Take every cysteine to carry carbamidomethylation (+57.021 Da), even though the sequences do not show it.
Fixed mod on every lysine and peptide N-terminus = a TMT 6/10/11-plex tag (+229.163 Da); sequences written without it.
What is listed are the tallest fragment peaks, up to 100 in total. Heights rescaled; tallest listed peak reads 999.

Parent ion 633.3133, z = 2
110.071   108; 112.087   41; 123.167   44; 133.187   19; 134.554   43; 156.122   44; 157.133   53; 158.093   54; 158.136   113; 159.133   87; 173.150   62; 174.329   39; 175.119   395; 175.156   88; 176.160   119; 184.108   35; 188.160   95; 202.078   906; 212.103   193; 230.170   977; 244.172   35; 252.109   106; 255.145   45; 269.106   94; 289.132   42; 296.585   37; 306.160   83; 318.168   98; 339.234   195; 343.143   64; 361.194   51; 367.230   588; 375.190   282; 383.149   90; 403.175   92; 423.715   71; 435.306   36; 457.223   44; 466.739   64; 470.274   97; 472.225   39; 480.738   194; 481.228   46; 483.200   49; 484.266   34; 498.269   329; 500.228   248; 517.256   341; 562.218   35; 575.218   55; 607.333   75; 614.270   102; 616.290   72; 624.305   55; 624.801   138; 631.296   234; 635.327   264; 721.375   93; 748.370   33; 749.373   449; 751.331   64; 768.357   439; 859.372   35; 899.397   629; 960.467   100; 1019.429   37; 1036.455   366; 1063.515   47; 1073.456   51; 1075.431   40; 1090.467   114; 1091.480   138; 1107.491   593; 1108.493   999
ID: HMHNPNMR
Confidence: 99%
Could also be: nothing close
Modifications: only the fixed ones | Theoretical neutral mass: 1264.6120 Da | Intensity explained: 60% | Bond coverage: 7 of 7 | Residues the ladder does not order: none
What each peak is: y(1) at 175.119, y(2) at 306.160, y(4) at 517.256, y(5) at 631.296, y(6) at 768.357, y(7) at 899.397, b(1) at 367.230, b(2) at 498.269, b(3) at 635.327, b(4) at 749.373, b(4)^2 at 375.190, b(5)^2 at 423.715, b(6) at 960.467, b(6)^2 at 480.738, y(1)-NH3 at 158.093, y(2)-NH3 at 289.132, y(3)-NH3 at 403.175, y(4)-NH3 at 500.228, y(5)-NH3 at 614.270, y(6)-NH3 at 751.331, b(6)-NH3^2 at 472.225, a(1) at 339.234, a(2) at 470.274, a(3) at 607.333, a(4) at 721.375, precursor-H2O^2 at 624.305, precursor-NH3^2 at 624.801, internal-NP-CO at 184.108, internal-NP at 212.103, internal-HN at 252.109, internal-MH at 269.106, internal-PNM at 343.143, internal-MHN at 383.149, imm H at 110.071, imm R-NH3 at 112.087, tag ion at 230.170

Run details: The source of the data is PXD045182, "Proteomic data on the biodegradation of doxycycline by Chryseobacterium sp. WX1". This sample is of Chryseobacterium sp. P567 origin. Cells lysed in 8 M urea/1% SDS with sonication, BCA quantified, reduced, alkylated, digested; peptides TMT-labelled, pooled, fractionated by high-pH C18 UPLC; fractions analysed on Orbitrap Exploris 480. Recorded for this sample: strain: WX1; material: cells; time: 24 h; medium: doxycycline degradation medium. Cleaved with trypsin. Acquisition: HCD on Orbitrap Exploris 480.